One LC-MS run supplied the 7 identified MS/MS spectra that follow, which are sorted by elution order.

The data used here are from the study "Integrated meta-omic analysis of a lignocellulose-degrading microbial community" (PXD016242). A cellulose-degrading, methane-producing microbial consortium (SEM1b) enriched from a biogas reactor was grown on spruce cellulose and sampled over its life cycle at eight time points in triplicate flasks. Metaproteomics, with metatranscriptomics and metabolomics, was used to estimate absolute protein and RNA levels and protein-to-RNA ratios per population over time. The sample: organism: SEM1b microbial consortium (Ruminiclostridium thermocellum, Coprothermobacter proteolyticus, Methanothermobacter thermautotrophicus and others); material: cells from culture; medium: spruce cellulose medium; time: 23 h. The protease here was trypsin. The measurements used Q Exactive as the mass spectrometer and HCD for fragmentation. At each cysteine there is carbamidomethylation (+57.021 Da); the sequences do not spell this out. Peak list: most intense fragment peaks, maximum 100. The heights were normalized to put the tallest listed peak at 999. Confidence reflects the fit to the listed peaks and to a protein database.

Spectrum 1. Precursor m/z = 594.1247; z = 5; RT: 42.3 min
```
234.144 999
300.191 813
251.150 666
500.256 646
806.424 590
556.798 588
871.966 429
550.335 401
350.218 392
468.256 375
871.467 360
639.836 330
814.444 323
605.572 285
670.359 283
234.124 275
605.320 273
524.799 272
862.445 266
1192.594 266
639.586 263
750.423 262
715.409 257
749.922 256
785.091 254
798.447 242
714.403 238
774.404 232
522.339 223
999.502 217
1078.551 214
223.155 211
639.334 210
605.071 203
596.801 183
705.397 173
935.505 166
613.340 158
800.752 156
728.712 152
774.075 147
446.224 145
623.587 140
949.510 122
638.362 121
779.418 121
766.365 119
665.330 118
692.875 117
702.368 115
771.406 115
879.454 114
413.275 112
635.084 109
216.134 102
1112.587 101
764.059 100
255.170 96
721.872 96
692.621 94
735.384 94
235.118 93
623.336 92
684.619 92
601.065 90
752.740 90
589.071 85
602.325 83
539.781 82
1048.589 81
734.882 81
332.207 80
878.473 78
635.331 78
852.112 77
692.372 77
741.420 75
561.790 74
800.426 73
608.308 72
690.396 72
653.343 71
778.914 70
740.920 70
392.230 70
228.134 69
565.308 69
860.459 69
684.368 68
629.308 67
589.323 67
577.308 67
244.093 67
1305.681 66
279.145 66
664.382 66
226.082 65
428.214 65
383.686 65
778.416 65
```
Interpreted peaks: {"y2": 234.144, "b3": 300.191, "int. IH": 251.150, "y8(2+)": 500.256, "y21(3+)": 806.424, "y9(2+)": 556.798, "b16(2+) 13C": 871.966, "b5": 550.335, "int. VIH": 350.218, "y8-CH4SO(2+)": 468.256, "b16(2+)": 871.467, "b15(2+)": 814.444, "y11(2+)": 670.359, "y9-CH4SO(2+)": 524.799, "y7": 862.445, "b14(2+) 13C": 750.423, "y6": 715.409, "b14(2+)": 749.922, "y7-CH4SO": 798.447, "b13(2+)": 714.403, "y20(3+) 13C": 774.404, "a5": 522.339, "y8": 999.502, "int. IH-CO": 223.155, "b13-H2O(2+)": 705.397, "y8-CH4SO": 935.505, "y10(2+)": 613.340, "y20(3+)": 774.075, "y4": 446.224, "y11-CH4SO(2+)": 638.362, "b4": 413.275, "y2-H2O": 216.134, "y9": 1112.587, "y12(2+) 13C": 735.384, "int. HP": 235.118, "y5": 602.325, "y9-CH4SO": 1048.589, "y12(2+)": 734.882, "y22(3+)": 852.112, "b14-H2O(2+) 13C": 741.420, "int. PPRPEL": 690.396, "b14-H2O(2+)": 740.920, "int. NI": 228.134, "int. PPRPE": 577.308, "int. EN": 244.093, "int. EN-H2O": 226.082, "y4-H2O": 428.214}
Candidate: SLVIHPPRPELSTAENILHM[Oxidation]LRPDSK
Reliability: almost certain
Mass error: +2.1 ppm

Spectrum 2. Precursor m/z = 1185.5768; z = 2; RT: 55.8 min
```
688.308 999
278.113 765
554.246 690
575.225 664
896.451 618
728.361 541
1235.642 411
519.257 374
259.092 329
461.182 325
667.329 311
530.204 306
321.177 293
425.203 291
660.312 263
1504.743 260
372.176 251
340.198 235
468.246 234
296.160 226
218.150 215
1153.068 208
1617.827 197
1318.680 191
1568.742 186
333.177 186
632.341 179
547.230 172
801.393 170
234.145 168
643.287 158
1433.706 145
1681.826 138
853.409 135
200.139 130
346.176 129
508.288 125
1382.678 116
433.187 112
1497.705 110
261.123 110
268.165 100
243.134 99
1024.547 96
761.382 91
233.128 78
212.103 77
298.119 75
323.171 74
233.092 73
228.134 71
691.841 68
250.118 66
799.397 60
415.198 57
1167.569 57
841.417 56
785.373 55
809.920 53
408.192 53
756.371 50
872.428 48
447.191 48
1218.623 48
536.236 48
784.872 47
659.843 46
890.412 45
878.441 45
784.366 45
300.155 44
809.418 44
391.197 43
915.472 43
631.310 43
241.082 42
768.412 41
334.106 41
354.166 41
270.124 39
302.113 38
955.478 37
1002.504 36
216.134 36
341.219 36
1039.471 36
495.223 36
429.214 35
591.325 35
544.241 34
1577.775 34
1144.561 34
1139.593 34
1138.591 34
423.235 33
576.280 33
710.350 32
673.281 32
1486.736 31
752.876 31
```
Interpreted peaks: {"b5-NH3": 688.308, "b4-NH3": 575.225, "y8": 896.451, "y6": 728.361, "y11": 1235.642, "b3-NH3": 461.182, "y3": 321.177, "int. PNK": 340.198, "y4": 468.246, "b6-NH3": 801.393, "y2": 234.145, "int. PNKPA": 508.288, "y9": 1024.547, "b2-NH3": 298.119, "y7": 799.397, "int. PYF": 408.192, "b7-NH3": 872.428, "y11-NH3": 1218.623, "y8-H2O": 878.441, "int. LAD": 300.155, "int. YNI": 391.197, "y5": 631.310, "y2-H2O": 216.134, "int. NIL": 341.219, "int. PYFS": 495.223, "int. PAPY": 429.214, "y10 13C": 1139.593, "y10": 1138.591, "int. PAPYF": 576.280, "y6-H2O": 710.350}
Candidate: QWYNILADMPNKPAPYFSSK
Reliability: highly likely
Mass error: -5.2 ppm

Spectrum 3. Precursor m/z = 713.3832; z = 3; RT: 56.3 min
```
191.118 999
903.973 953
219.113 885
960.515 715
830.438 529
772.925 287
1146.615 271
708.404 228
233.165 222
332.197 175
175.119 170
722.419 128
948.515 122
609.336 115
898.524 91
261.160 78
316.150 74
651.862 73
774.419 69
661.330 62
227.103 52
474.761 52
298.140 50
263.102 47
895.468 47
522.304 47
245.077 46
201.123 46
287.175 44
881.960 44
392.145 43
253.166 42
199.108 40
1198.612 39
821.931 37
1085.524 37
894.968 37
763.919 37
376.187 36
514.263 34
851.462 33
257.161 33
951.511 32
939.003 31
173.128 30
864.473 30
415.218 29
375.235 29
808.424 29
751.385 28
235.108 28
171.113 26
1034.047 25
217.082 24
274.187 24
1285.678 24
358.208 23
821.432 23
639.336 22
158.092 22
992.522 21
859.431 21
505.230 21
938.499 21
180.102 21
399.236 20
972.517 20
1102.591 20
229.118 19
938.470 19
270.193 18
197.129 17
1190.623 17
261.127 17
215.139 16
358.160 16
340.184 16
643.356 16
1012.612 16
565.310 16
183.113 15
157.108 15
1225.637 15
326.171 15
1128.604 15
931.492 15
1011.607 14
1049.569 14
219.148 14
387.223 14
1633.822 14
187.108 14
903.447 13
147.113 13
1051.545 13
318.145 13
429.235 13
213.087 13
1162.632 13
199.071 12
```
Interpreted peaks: {"a2": 191.118, "y15(2+)": 903.973, "b2": 219.113, "y16(2+)": 960.515, "y14(2+)": 830.438, "y13(2+)": 772.925, "y10": 1146.615, "y12(2+)": 708.404, "int. FL-CO": 233.165, "b3": 332.197, "y1": 175.119, "y6": 722.419, "y8": 948.515, "y5": 609.336, "int. FL": 261.160, "y11(2+)": 651.862, "int. PE": 227.103, "y8(2+)": 474.761, "int. FD": 263.102, "y15-NH3(2+)": 895.468, "y4": 522.304, "int. DE": 245.077, "int. FDE": 392.145, "int. PT": 199.108, "y14-NH3(2+)": 821.931, "y15-H2O(2+)": 894.968, "y13-H2O(2+)": 763.919, "int. LFD": 376.187, "int. DELR": 514.263, "y7": 851.462, "y2-NH3": 257.161, "y16-H2O(2+)": 951.511, "y3": 375.235, "int. SF": 235.108, "int. PT-CO": 171.113, "y17(2+)": 1034.047, "int. DE-CO": 217.082, "y2": 274.187, "y11-NH3": 1285.678, "y3-NH3": 358.208, "y14-H2O(2+)": 821.432, "y1-NH3": 158.092, "b8": 992.522, "int. LFDE": 505.230, "int. ELR": 399.236, "int. LR": 270.193, "b10": 1190.623, "int. DEL": 358.160, "int. PEL": 340.184, "y1-H2O": 157.108, "y10-H2O": 1128.604, "y8-NH3": 931.492, "y9": 1049.569, "a10": 1162.632}
Candidate: AFLFDELRPTPELSFTVR
Reliability: almost certain
Mass error: +3.3 ppm
Probable co-eluting peptide: VTDFVIWYLNR/2 at m/z 713.38, with b2 201.123, b3 316.150, y4 565.310, y5 751.385, y6 864.473, y9 1225.637

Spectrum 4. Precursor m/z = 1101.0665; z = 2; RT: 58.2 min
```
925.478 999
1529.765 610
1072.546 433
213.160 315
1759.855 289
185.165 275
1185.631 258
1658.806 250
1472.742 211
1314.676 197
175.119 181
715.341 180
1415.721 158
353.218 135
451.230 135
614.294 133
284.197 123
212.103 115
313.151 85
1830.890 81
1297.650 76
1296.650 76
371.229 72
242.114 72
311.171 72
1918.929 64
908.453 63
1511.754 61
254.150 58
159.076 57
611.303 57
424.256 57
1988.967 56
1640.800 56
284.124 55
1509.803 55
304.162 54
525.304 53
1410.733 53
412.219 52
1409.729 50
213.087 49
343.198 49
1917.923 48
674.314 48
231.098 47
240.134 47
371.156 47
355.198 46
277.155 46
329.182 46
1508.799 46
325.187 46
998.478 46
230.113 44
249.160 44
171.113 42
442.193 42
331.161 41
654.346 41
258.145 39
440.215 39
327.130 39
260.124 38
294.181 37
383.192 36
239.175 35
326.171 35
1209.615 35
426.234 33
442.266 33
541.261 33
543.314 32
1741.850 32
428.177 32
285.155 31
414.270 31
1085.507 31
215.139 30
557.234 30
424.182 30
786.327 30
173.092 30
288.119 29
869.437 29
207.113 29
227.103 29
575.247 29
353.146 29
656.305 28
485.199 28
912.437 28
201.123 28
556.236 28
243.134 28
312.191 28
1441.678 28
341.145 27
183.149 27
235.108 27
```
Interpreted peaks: {"y7": 925.478, "y13": 1529.765, "y8": 1072.546, "b2": 213.160, "y15": 1759.855, "a2": 185.165, "y9": 1185.631, "y14": 1658.806, "y12": 1472.742, "y10": 1314.676, "y1": 175.119, "y5": 715.341, "y11": 1415.721, "b4-H2O": 353.218, "y3": 451.230, "y4": 614.294, "b3": 284.197, "int. ASA-H2O": 212.103, "y16": 1830.890, "y10-NH3": 1297.650, "b4": 371.229, "int. SAT-H2O": 242.114, "y17 13C": 1918.929, "y7-NH3": 908.453, "y13-H2O": 1511.754, "int. AS": 159.076, "b5-H2O": 424.256, "y18": 1988.967, "y14-H2O": 1640.800, "y2": 304.162, "b6-H2O": 525.304, "int. TE-H2O": 213.087, "y17": 1917.923, "int. TE": 231.098, "int. VAS-H2O": 240.134, "int. VASA": 329.182, "b11-H2O": 998.478, "int. ASA": 230.113, "int. VA": 171.113, "int. ASAT": 331.161, "b7-H2O": 654.346, "int. VAS": 258.145, "int. SAT": 260.124, "int. PIT-H2O": 294.181, "b5": 442.266, "b6": 543.314, "y15-H2O": 1741.850, "a5": 414.270, "int. IT": 215.139, "int. AT": 173.092, "int. TEG": 288.119, "b10-H2O": 869.437, "int. EL": 243.134, "int. PIT": 312.191}
Candidate: LVASATEGGTELFPITYFER
Reliability: almost certain
Mass error: +6.0 ppm

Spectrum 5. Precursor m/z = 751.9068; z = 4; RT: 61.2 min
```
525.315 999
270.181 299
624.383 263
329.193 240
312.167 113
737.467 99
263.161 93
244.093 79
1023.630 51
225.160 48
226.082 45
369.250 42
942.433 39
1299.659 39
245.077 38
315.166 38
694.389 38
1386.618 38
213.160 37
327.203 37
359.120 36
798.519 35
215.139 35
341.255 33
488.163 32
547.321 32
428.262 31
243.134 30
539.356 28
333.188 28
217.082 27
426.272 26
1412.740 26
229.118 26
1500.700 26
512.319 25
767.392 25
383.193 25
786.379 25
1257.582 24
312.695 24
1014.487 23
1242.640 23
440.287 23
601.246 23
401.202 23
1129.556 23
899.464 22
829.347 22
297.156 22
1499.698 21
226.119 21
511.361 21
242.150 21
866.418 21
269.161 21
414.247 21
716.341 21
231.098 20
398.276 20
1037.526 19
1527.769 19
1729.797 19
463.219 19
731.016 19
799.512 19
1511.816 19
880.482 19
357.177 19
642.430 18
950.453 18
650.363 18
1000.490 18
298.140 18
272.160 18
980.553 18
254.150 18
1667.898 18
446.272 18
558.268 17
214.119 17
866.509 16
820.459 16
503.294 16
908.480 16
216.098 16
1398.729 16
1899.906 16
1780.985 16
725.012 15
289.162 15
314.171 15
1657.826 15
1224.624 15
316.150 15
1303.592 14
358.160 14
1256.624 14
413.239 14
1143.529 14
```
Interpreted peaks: {"y5": 525.315, "b3": 270.181, "y6": 624.383, "y3": 329.193, "y3-NH3": 312.167, "y7": 737.467, "y5(2+)": 263.161, "int. EN": 244.093, "int. EN-H2O": 226.082, "b4": 369.250, "int. DE": 245.077, "int. VL": 213.160, "int. DEN": 359.120, "int. LT": 215.139, "a4": 341.255, "int. DENE": 488.163, "y4": 428.262, "int. EI": 243.134, "b6": 539.356, "int. DE-CO": 217.082, "b5": 426.272, "int. EV": 229.118, "y6(2+)": 312.695, "int. GLTE": 401.202, "a6": 511.361, "int. TE": 231.098, "a5": 398.276, "int. NEI": 357.177, "int. GLT": 272.160, "y9": 980.553, "int. VPG": 254.150, "b16": 1667.898, "y8": 866.509, "int. EN-CO": 216.098, "b17": 1780.985, "y11": 1224.624, "int. IDE": 358.160}
Candidate: GVLVGLTEIGEVHSYIIDENEIVPVPGR
Reliability: highly likely
Mass error: +2.1 ppm

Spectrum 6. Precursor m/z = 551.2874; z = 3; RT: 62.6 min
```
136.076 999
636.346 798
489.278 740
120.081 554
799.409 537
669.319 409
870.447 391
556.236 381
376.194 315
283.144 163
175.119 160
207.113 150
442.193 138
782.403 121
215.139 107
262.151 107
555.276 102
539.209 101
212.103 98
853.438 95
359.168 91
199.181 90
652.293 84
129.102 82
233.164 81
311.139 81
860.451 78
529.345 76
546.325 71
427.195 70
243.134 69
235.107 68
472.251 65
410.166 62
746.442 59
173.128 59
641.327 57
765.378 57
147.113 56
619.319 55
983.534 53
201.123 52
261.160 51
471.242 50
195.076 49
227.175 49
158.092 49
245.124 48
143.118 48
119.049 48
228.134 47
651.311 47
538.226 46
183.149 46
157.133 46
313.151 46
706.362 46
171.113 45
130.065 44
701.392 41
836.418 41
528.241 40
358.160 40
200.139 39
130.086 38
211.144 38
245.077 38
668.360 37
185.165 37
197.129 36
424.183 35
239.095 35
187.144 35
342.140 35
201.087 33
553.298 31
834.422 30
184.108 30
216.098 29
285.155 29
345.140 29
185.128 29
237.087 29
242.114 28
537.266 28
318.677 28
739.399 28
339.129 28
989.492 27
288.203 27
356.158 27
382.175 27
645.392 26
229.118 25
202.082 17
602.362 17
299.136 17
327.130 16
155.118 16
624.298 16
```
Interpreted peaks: {"imm(Y)": 136.076, "y5": 636.346, "y4": 489.278, "imm(F)": 120.081, "y6": 799.409, "b7": 669.319, "y7": 870.447, "b6": 556.236, "y3": 376.194, "int. YF-CO": 283.144, "y1": 175.119, "int. AY-CO": 207.113, "int. PSGAE": 442.193, "b8": 782.403, "int. EI-CO": 215.139, "y2": 262.151, "int. PSGAEI": 555.276, "b6-NH3": 539.209, "b2": 212.103, "b9": 853.438, "y3-NH3": 359.168, "int. IL-CO": 199.181, "b7-NH3": 652.293, "int. FL-CO": 233.164, "int. YF": 311.139, "b5": 427.195, "int. EI": 243.134, "int. AY": 235.107, "y4-NH3": 472.251, "b5-NH3": 410.166, "a7": 641.327, "b8-NH3": 765.378, "y5-NH3": 619.319, "y8": 983.534, "int. FL": 261.160, "b2-NH3": 195.076, "int. IL": 227.175, "y1-NH3": 158.092, "y2-NH3": 245.124, "int. LN": 228.134, "b7-H2O": 651.311, "b6-H2O": 538.226, "int. LA-CO": 157.133, "int. PSGA": 313.151, "b9-NH3": 836.418, "a6": 528.241, "int. LN-CO": 200.139, "y12-H2O(2+)": 668.360, "int. AE": 201.087, "a2": 184.108, "int. SGA": 216.098, "int. SGAE": 345.140, "int. LA": 185.128, "int. PSG": 242.114, "y5(2+)": 318.677, "b4-NH3": 339.129, "b4": 356.158, "int. AYF": 382.175, "int. NS": 202.082, "b3": 299.136}
Candidate: NPSGAEILAYFLNSR
Reliability: almost certain
Mass error: +2.3 ppm

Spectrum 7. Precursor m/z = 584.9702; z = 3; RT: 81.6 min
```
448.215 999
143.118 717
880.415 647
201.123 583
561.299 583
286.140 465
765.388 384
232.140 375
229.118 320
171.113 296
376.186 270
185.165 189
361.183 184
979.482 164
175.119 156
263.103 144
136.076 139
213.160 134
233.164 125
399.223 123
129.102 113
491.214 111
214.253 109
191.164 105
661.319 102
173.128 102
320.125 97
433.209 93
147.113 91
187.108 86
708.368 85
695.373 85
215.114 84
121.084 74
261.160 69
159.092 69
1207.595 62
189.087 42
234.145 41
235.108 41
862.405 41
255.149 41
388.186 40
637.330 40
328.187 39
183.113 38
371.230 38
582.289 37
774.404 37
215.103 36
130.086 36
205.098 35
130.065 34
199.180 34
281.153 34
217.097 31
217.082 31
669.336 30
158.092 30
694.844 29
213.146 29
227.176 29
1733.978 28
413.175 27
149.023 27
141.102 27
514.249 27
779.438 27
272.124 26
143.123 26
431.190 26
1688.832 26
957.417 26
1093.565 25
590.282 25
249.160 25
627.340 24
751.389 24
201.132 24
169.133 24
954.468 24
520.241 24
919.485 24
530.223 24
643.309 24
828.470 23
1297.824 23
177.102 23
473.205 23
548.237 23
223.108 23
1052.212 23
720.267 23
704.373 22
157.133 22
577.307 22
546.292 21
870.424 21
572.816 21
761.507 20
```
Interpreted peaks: {"y4": 448.215, "a2": 143.118, "y8": 880.415, "int. IS": 201.123, "y5": 561.299, "b3": 286.140, "y7": 765.388, "y2": 232.140, "int. ID": 229.118, "b2": 171.113, "int. DIF": 376.186, "int. LV-CO": 185.165, "y3": 361.183, "y9": 979.482, "y1": 175.119, "int. FD": 263.103, "int. LV": 213.160, "int. IF-CO": 233.164, "b4": 399.223, "int. DIFD": 491.214, "b6": 661.319, "int. IS-CO": 173.128, "int. DGF": 320.125, "int. DGFI": 433.209, "int. VD-CO": 187.108, "y6": 708.368, "y2-NH3": 215.114, "int. IF": 261.160, "y11": 1207.595, "int. SE-CO": 189.087, "int. FD-CO": 235.108, "y8-H2O": 862.405, "int. DLV": 328.187, "int. IS-H2O": 183.113, "a4": 371.230, "b7": 774.404, "int. VD": 215.103, "int. GF": 205.098, "y5(2+)": 281.153, "int. SE": 217.082, "y1-NH3": 158.092, "int. VDG": 272.124, "y4-NH3": 431.190, "b6-H2O": 643.309, "int. GF-CO": 177.102, "b5": 546.292}
Candidate: GIDIFDLVDGFISEGR
Reliability: highly likely
Mass error: +9.0 ppm